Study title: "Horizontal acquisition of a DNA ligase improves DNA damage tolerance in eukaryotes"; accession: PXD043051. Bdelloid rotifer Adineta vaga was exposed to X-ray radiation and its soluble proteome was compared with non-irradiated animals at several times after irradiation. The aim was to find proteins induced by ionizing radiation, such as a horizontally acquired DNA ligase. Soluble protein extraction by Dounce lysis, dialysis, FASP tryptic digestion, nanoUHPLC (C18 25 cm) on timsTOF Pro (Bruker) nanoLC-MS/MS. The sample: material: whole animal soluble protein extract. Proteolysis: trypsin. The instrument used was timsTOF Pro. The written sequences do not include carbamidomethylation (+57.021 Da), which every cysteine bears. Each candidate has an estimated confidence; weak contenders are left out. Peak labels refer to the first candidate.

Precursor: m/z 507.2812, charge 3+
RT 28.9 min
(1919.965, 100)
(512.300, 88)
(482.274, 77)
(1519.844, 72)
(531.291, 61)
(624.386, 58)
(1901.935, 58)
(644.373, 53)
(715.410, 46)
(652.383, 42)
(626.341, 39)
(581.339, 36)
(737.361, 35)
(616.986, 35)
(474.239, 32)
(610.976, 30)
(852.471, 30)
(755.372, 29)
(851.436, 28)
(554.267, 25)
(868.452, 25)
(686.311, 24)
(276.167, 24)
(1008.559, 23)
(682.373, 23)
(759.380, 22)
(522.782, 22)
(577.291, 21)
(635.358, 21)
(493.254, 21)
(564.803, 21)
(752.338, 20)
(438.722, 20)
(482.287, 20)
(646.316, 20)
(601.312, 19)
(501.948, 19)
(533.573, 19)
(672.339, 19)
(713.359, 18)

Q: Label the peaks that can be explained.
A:
- 276.17: y(2) +TR
- 512.30: y(4) +HV
- 626.34: y(5) +N
- 755.37: y(6) +E
- 868.45: y(7) +L
- 577.29: y(10)^2 +DVA
- 682.37: y(12)^2 +PL
- 482.27: b(4)
- 581.34: b(5) +V
- 652.38: b(6) +A
- 1008.56: b(9) +LEN
- 737.36: y(6)-H2O
- 851.44: y(7)-NH3
- 635.36: b(6)-NH3
- 564.80: b(10)-NH3^2
- 624.39: a(6)
- 1519.84: p

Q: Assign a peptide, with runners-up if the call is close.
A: RPLDVALENHVTR
Confidence in the match: 99%
Also possible: -

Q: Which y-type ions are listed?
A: y2, y4, y5, y6, y7, y10 and y12.